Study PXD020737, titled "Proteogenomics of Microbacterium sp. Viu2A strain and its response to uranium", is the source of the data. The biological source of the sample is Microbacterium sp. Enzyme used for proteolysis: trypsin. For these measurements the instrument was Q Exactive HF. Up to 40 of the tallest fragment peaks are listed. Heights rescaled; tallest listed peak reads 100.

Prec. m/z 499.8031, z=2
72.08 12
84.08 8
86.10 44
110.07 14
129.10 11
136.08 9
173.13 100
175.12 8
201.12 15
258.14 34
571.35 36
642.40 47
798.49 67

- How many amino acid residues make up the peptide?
  10 amino acid residues.

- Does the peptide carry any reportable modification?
  No modification to report.

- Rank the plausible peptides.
  SLGVAPVTVR 0.99

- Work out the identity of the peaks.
  72.08 Imm-V | 86.10 Imm-L/I | 173.13 a2 | 175.12 y1 | 201.12 b2 | 258.14 b3 | 571.35 y5 | 642.40 y6 | 798.49 y8